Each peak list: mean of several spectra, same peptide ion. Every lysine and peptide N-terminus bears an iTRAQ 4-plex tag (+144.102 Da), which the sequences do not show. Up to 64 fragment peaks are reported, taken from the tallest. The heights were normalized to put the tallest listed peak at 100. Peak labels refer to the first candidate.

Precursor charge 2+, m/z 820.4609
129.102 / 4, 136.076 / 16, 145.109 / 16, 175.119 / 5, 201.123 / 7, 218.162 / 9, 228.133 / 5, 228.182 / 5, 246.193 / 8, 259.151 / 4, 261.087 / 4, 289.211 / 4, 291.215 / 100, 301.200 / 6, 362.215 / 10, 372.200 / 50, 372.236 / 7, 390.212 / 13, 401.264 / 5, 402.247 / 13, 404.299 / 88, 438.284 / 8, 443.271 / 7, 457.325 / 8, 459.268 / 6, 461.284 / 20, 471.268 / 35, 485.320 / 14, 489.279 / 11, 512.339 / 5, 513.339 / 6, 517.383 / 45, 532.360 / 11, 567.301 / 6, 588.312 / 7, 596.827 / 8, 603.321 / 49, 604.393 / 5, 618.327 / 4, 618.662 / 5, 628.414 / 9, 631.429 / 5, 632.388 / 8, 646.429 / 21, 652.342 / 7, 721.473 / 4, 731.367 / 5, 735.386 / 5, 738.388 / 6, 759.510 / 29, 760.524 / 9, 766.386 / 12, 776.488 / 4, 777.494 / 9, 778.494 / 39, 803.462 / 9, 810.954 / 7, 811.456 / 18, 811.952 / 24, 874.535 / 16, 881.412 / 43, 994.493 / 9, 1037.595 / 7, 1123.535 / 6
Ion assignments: y1 at 291.215, y2 at 404.299, y3 at 517.383, y4 at 646.429, y5 at 759.510, y6 at 874.535, y7 at 1037.595, b3 at 390.212, b4 at 489.279, b5 at 603.321, b6 at 766.386, b7 at 881.412, b8 at 994.493, b9 at 1123.535, y4-H2O at 628.414, b3-H2O at 372.200, b4-H2O at 471.268, a1 at 218.162, a3 at 362.215, a4 at 461.284, a6 at 738.388, parent-H2O^2 at 811.456, parent-NH3^2 at 811.952, immonium Y at 136.076, intact tag at 145.109, y5 iso1 at 760.524
Likeliest peptide: TGSVNYDLEILK (confident)
Modified residues: only the fixed ones
Chemical formula: C68[13C]6H122N16[15N]2O23
Monoisotopic mass: 1638.9072 Da

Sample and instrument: The sample under study is from Plasmodium falciparum. For these spectra the fragmentation method was HCD.